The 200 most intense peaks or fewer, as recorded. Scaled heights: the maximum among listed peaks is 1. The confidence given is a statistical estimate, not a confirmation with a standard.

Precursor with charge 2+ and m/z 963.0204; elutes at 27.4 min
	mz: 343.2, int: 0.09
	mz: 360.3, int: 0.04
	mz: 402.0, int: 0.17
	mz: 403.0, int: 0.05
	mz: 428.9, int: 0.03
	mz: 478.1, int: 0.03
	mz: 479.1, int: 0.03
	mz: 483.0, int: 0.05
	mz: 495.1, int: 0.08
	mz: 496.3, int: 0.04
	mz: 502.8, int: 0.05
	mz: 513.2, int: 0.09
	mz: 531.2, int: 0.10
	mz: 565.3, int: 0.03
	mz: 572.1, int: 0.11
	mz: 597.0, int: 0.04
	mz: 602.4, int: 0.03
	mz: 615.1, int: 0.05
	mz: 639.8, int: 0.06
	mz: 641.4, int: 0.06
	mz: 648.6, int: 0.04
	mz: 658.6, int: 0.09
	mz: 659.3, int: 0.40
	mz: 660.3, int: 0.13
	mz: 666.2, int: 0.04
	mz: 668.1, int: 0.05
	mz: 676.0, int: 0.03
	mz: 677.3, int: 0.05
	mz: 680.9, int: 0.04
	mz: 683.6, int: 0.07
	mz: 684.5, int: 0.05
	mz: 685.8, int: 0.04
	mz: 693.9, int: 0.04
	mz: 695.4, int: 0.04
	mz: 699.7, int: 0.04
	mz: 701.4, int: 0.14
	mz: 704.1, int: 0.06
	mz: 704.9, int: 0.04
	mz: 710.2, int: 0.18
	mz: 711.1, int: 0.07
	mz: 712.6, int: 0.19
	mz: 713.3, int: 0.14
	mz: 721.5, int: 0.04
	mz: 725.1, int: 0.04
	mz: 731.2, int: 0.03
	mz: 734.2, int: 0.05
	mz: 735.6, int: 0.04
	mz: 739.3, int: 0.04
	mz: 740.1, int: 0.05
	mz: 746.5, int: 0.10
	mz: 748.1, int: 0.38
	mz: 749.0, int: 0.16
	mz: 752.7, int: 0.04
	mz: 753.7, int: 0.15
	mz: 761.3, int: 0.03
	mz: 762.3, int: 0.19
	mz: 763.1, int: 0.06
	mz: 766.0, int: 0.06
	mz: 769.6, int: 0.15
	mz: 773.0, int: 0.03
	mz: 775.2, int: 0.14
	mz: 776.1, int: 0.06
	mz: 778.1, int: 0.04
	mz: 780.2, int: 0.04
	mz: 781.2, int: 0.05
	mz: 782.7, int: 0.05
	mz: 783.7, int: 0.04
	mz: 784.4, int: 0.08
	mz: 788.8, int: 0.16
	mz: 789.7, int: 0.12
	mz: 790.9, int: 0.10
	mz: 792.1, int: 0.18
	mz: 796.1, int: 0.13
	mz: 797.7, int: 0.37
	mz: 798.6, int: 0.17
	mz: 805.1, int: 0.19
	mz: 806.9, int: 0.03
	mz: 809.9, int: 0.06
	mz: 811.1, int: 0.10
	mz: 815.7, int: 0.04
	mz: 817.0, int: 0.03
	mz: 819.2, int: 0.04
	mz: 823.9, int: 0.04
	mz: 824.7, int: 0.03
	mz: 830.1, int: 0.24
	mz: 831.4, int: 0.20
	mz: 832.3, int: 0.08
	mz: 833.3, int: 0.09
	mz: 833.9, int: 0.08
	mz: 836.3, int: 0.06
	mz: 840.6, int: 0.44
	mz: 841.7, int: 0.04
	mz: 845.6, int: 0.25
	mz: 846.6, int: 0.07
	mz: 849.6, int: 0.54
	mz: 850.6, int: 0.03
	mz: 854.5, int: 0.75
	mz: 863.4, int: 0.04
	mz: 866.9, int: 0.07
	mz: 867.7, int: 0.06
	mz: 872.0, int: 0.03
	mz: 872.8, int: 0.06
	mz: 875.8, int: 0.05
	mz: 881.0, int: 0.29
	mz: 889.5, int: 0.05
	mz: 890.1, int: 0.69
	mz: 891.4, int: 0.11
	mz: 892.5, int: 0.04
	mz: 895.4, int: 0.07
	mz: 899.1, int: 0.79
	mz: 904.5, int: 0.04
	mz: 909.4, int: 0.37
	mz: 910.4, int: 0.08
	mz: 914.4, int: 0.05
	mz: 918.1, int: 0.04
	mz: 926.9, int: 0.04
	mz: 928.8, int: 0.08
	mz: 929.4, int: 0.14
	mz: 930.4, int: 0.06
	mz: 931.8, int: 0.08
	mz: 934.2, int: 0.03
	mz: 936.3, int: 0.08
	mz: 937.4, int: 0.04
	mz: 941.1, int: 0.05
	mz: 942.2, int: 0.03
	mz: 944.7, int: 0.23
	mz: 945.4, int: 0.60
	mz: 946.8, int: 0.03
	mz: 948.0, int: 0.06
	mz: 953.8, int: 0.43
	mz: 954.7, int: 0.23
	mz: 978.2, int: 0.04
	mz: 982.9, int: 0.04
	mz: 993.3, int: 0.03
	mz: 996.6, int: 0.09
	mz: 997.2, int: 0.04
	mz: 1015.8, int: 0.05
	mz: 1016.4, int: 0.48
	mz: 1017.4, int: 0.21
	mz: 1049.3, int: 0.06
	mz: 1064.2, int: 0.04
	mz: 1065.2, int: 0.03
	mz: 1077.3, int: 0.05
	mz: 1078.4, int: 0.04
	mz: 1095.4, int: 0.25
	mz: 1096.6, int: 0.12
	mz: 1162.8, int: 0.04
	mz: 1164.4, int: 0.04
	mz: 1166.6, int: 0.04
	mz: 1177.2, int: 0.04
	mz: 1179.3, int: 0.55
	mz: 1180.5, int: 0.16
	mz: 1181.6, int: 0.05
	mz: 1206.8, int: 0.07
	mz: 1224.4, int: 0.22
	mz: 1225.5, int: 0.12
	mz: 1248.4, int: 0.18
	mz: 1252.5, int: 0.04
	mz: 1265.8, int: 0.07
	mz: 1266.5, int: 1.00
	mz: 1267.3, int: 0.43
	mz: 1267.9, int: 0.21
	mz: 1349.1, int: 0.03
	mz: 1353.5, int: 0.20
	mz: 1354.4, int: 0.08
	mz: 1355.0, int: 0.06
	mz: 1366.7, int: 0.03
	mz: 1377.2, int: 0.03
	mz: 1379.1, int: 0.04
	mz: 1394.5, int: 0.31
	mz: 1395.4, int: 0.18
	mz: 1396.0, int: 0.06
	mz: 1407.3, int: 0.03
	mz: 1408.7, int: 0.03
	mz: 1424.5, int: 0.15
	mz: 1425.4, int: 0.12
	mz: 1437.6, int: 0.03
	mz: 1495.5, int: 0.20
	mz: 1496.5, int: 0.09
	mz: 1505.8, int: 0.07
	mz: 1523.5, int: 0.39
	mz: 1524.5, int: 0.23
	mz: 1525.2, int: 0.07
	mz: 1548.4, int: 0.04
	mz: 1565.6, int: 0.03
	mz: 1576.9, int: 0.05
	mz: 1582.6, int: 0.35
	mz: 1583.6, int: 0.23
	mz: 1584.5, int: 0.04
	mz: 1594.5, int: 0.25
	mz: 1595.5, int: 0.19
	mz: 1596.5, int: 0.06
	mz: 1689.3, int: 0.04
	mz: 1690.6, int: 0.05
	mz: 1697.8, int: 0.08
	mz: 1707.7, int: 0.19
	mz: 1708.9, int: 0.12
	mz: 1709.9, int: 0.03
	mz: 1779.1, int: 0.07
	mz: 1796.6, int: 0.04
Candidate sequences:
1) KVDSTKSYSVEEAVALAK (confident, 99%)
Mods: none; Theoretical neutral mass: 1924.0153 Da; Error: +5.7 ppm; Matched intensity: 51%; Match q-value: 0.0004; Protein: Large ribosomal subunit protein uL1 (rplA, A0A2T5IJB3); Precursor neutral mass: 1924.026 Da; Order taken from the database: A17-K18
Labelled peaks:
ion	m/z
b(3)	343.2
y(4) or a(4)	402.0
b(5)-H2O	513.2
b(5)	531.2
y(6)	572.1
b(6)	659.3
b(6) isotope	660.3
y(7)	701.4
y(14) 2+	748.1
b(15) 2+	797.7
y(8)	830.1
y(16) 2+	849.6
b(16) 2+	854.5
y(17) 2+	899.1
b(8)	909.4
b(8) isotope	910.4
y(9)	929.4
y(9) isotope	930.4
parent-H2O 2+	953.8
b(9)-H2O	978.2
y(10)	1016.4
y(10) isotope	1017.4
b(10)-H2O	1077.3
b(10)	1095.4
b(10) isotope	1096.6
y(11)	1179.3
b(11)	1224.4
b(11) isotope	1225.5
y(12)-H2O	1248.4
y(12)	1266.5
y(12) isotope	1267.3
b(12)	1353.5
b(12) isotope	1354.4
y(13)	1394.5
y(13) isotope	1395.4
b(13)	1424.5
b(13) isotope	1425.4
y(14)	1495.5
y(14) isotope	1496.5
b(14)	1523.5
b(14) isotope	1524.5
y(15)	1582.6
y(15) isotope	1583.6
b(15)	1594.5
b(15) isotope	1595.5
y(16)	1697.8
b(16)	1707.7
b(16) isotope	1708.9

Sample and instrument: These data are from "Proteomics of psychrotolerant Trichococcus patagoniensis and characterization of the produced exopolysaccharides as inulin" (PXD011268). The biological material was derived from Trichococcus patagoniensis. Sample conditions: strain: DSM 18806T; material: cells; treatment: growth at 30 °C; extract: French press lysate, in-gel tryptic digest; fraction: gel slice c. Protease used: trypsin. Mass spectrometer: LTQ Orbitrap. Fragmentation method: CID. The fragment scans are low resolution (about ±0.5 m/z).